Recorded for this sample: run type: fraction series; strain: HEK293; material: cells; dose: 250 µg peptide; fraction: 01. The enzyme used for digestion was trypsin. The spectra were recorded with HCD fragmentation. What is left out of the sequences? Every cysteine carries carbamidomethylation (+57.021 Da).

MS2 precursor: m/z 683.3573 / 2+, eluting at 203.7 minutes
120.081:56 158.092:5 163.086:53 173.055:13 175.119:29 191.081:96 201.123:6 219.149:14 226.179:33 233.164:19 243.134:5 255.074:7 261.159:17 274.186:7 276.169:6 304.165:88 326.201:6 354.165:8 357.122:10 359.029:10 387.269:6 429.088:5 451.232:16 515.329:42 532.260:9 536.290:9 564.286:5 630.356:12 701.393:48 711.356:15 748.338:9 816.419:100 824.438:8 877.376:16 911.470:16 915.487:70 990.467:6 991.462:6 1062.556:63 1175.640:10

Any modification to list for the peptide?
Yes, the peptide carries carbamylation on the N-terminus.

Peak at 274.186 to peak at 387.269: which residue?
Gap 113.083: leucine or isoleucine (L/I), residue mass 113.084.

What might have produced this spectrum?
[Carbamyl]-FLFVDADQIVR
Assignment confidence: very strong

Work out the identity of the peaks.
120.081 Imm-F, 158.092 y1-NH3+, 163.086 a1+, 175.119 y1+, 191.081 b1+, 233.164 internal-LF-CO, 261.159 internal-LF, 274.186 y2+, 276.169 a2+, 304.165 b2+, 387.269 y3+, 451.232 b3+, 515.329 y4+, 630.356 y5+, 701.393 y6+, 816.419 y7+, 915.487 y8+, 1062.556 y9+, 1175.640 y10+

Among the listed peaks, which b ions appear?
b1, b2 and b3.